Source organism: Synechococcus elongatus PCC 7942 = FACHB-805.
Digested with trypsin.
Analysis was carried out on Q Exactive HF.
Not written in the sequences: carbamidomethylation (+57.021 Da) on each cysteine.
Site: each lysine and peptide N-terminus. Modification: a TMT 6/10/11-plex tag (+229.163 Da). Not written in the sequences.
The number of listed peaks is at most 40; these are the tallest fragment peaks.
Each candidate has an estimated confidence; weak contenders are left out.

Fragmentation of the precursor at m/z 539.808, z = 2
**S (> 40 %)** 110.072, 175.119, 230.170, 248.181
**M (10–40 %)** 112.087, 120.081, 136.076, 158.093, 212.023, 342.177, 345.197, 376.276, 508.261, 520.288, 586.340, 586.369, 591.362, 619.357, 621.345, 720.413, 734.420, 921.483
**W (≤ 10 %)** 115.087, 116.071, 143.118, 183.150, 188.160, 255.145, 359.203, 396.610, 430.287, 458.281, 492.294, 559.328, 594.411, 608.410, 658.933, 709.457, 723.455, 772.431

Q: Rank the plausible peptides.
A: DYLVPSR
Match confidence: 99%

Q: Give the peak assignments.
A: {"112.087": "imm(R-NH3)", "136.076": "imm(Y)", "158.093": "y1-NH3", "175.119": "y1", "230.170": "tag ion", "342.177": "y3-NH3", "345.197": "b1", "359.203": "y3", "508.261": "b2", "621.345": "b3", "720.413": "b4", "734.420": "y6"}